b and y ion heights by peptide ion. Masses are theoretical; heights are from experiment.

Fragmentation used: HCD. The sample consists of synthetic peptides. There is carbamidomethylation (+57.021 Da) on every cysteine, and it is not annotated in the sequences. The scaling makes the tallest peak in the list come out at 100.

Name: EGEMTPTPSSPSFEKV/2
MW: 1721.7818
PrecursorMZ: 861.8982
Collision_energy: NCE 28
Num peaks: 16
187.071 10 b2
246.181 7 y2
316.114 31 b3
375.224 5 y3
447.154 5 b4
489.251 6 y9^2
548.202 12 b5
588.301 8 y11^2
638.825 9 y12^2
706.377 47 y6
793.409 14 y7
880.441 6 y8
977.494 64 y9
1078.542 10 y10
1175.594 100 y11
1276.642 14 y12

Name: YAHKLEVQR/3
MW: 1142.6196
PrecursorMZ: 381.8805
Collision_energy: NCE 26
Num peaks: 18
175.119 7 y1
201.627 1 y3^2
235.108 10 b2
303.178 16 y2
307.176 2 b5^2
371.698 4 b6^2
372.167 5 b3
386.737 15 y6^2
402.246 27 y3
421.232 1 b7^2
455.267 100 y7^2
490.785 61 y8^2
500.262 3 b4
531.289 26 y4
613.346 1 b5
644.373 52 y5
742.388 2 b6
772.468 43 y6

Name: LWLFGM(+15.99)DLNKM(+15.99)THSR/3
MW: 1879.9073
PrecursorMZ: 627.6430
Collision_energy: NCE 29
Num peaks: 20
175.119 8 y1
262.151 3 y2
300.171 63 b2
399.210 3 y3
413.255 7 b3
445.219 2 y7^2
500.258 4 y4
559.275 2 y9^2
632.792 2 y10^2
647.293 3 y5
661.303 28 y11^2
691.336 2 b11^2
734.837 67 y12^2
741.860 2 b12^2
775.388 2 y6
791.379 100 y13^2
884.419 12 y14^2
889.431 5 y7
1002.515 2 y8
1117.542 2 y9

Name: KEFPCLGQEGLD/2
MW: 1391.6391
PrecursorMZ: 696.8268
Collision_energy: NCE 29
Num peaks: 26
134.045 12 y1
247.129 33 y2
258.145 13 b2
304.150 9 y3
388.194 10 b6^2
405.213 100 b3
416.705 4 b7^2
433.193 16 y4
480.734 5 b8^2
502.266 6 b4
545.255 11 b9^2
561.251 3 y5
573.766 21 b10^2
618.273 13 y6
630.308 14 b11^2
662.297 17 b5
731.357 8 y7
775.381 47 b6
832.402 13 b7
891.388 3 y8
960.461 22 b8
988.440 39 y9
1089.503 21 b9
1135.509 5 y10
1146.525 69 b10
1259.609 2 b11

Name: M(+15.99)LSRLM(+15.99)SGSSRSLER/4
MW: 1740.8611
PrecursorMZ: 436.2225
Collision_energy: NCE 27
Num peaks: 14
175.119 5 y1
261.127 4 b2
304.162 1 y2
374.209 1 y6^2
375.849 1 y10^3
417.725 5 y7^2
446.236 9 y8^2
465.577 6 y12^3
489.752 28 y9^2
494.588 100 y13^3
504.278 4 y4
532.283 32 y14^3
563.269 5 y10^2
619.812 2 y11^2

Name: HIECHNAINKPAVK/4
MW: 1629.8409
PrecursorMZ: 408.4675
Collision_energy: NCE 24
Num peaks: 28
147.113 15 y1
207.639 56 y4^2
246.181 8 y2
251.150 9 b2
317.218 7 y3
328.708 3 y6^2
339.145 19 b5^2
364.549 3 y10^3
380.193 8 b3
385.250 10 y7^2
396.166 37 b6^2
406.533 6 b10^3
414.271 100 y4
417.892 17 y11^3
420.769 15 y8^2
431.685 78 b7^2
438.884 8 b11^3
460.907 3 y12^3
462.563 9 b12^3
477.790 18 y9^2
488.227 38 b8^2
495.586 30 b13^3
498.601 13 y13^3
542.366 4 y5
545.248 39 b9^2
609.296 15 b10^2
656.409 11 y6
975.447 4 b8

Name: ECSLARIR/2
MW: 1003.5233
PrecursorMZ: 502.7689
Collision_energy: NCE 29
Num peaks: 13
175.119 52 y1
288.203 13 y2
290.081 15 b2
314.716 5 y5^2
358.232 14 y6^2
377.113 6 b3
438.248 100 y7^2
515.341 7 y4
628.425 2 y5
715.457 15 y6
717.335 17 b6
830.419 17 b7
875.488 2 y7

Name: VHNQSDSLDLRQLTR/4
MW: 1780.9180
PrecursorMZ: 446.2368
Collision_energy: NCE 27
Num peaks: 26
175.119 5 y1
237.135 13 b2
240.122 4 b4^2
276.167 1 y2
283.638 5 b5^2
301.179 1 y7^3
337.209 3 y5^2
338.873 2 y8^3
341.151 4 b6^2
351.178 8 b3
367.884 1 y9^3
384.667 2 b7^2
389.251 1 y3
393.751 64 y6^2
441.209 1 b8^2
451.264 94 y7^2
479.236 14 b4
507.806 35 y8^2
517.309 3 y4
551.322 100 y9^2
561.624 1 y14^3
566.268 4 b5
608.836 60 y10^2
652.352 11 y11^2
681.295 5 b6
768.327 4 b7

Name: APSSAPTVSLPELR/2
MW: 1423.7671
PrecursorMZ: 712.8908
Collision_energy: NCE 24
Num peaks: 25
169.097 5 b2
175.119 2 y1
256.129 4 b3
288.203 6 y2
343.161 8 b4
414.198 42 b5
506.295 13 y9^2
511.251 1 b6
514.298 12 y4
541.814 3 y10^2
612.299 1 b7
627.382 4 y5
628.846 1 y12^2
677.372 16 y13^2
711.367 6 b8
714.414 16 y6
798.399 1 b9
813.483 3 y7
911.483 3 b10
914.531 4 y8
1011.583 100 y9
1082.620 7 y10
1137.579 3 b12
1169.652 5 y11
1256.684 7 y12

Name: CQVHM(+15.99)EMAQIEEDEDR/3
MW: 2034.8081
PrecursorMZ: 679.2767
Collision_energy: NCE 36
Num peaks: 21
175.119 48 y1
289.096 7 b2
290.146 29 y2
336.633 11 b5^2
388.165 9 b3
401.155 53 b6^2
419.188 45 y3
466.675 10 b7^2
502.193 7 b8^2
525.224 22 b4
534.215 27 y4
663.258 52 y5
672.259 10 b5
792.301 100 y6
801.302 29 b6
905.385 69 y7
932.342 21 b7
1003.379 20 b8
1033.443 6 y8
1104.480 7 y9
1131.438 9 b9

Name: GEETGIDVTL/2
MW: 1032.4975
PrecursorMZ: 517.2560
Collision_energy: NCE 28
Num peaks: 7
132.102 14 y1
187.071 100 b2
316.114 23 b3
417.162 5 b4
718.398 53 y7
847.441 99 y8
902.410 2 b9

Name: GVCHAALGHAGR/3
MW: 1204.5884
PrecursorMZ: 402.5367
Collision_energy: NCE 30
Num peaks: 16
157.097 21 b2
175.119 23 y1
220.622 57 y4^2
249.133 26 y5^2
303.178 93 y3
341.193 23 y7^2
376.712 28 y8^2
440.236 36 y4
445.241 100 y9^2
497.258 66 y5
525.257 62 y10^2
596.261 21 b6
610.342 36 y6
681.379 60 y7
752.416 82 y8
766.366 36 b8

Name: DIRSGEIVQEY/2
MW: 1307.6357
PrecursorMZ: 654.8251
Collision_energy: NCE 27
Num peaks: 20
182.081 83 y1
229.118 2 b2
311.124 26 y2
329.661 1 b6^2
385.219 8 b3
386.203 12 b7^2
435.738 28 b8^2
439.182 26 y3
472.251 1 b4
499.767 15 b9^2
529.273 2 b5
538.251 5 y4
564.288 18 b10^2
651.335 1 y5
658.315 28 b6
771.400 82 b7
870.468 100 b8
998.527 65 b9
1080.532 2 y9
1127.569 16 b10

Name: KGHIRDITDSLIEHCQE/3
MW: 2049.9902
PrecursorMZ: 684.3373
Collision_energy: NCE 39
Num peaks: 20
148.060 81 y1
186.124 17 b2
276.119 13 y2
323.183 19 b3
354.201 71 b6^2
436.150 71 y3
461.267 25 b8^2
518.780 73 b9^2
562.296 100 b10^2
573.209 82 y4
618.838 83 b11^2
675.380 25 b12^2
702.251 28 y5
707.395 41 b6
739.902 22 b13^2
815.335 22 y6
1036.553 49 b9
1123.585 36 b10
1236.670 18 b11
1478.796 14 b13